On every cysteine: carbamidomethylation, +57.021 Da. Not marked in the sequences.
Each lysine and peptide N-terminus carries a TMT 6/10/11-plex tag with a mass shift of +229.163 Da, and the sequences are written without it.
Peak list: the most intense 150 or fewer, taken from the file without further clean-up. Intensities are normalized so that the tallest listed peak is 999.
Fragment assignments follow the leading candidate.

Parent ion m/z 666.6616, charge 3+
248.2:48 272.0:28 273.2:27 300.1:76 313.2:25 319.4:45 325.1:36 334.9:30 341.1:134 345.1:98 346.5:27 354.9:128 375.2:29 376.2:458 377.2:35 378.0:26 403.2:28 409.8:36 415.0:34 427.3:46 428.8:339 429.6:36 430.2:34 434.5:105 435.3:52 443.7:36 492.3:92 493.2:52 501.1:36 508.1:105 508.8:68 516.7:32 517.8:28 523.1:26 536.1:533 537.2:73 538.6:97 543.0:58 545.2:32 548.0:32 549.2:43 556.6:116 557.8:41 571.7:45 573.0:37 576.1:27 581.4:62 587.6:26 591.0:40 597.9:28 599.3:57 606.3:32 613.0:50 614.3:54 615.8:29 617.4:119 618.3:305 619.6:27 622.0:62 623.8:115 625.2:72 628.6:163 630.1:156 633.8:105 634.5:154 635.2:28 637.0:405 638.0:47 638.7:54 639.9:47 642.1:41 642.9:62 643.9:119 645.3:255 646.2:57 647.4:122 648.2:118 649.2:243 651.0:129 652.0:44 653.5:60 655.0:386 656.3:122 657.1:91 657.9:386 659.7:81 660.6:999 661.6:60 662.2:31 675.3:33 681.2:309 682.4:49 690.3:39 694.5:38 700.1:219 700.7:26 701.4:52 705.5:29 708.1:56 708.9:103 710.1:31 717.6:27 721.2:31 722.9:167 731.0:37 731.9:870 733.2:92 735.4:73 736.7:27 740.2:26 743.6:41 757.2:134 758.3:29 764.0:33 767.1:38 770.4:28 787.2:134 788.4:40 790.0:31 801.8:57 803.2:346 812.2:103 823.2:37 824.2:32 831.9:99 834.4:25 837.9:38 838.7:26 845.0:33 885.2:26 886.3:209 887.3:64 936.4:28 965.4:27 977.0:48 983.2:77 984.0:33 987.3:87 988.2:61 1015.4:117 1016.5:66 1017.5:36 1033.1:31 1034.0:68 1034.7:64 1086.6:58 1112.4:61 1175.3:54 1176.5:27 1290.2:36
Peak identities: y1 at 376.2; y2 at 536.1; y3 at 637.0; y4 at 708.1; y5 at 823.2; y6++ at 492.3; y7 at 1112.4; y7++ at 556.6; b4 at 700.1; b5 at 787.2; b6 at 886.3; b7 at 1015.4; b7++ at 508.1; b8 at 1175.3; b10++ at 681.2; b11++ at 731.9; b6-H2O++ at 434.5; b11-H2O++ at 722.9; parent-H2O+++ at 660.6; y1 M+1 at 377.2; y2 M+1 at 537.2; y3 M+1 at 638.0; b5 M+1 at 788.4; b6 M+1 at 887.3; b7 M+1 at 1016.5; b8 M+1 at 1176.5
Candidate: ENQVSVECDATCK
Est. probability: 99%
Modified residues: only the fixed ones | Precursor error: +1.5 ppm | Bond coverage: 9 of 12 | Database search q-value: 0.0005 | Protein match: Nuclear transcription factor, X-box binding-like 1 (Nfxl1, E9Q8I7) | Taxon: Mus musculus | Measured neutral mass: 1996.963 Da | Order not shown by the fragments: E1-V4

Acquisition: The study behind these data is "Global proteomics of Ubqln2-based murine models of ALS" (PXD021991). Species listed for the study: Homo sapiens and Mus musculus. The sample: material: hippocampus; tmt channels: Ubqln2 knockout and wild type littermates mixed; method: TMT10-plex SPS-MS3, Orbitrap Fusion; fraction: 6. Proteins were proteolysed with trypsin. Fragmentation method: CID. Fragment m/z values are accurate only to about 0.5.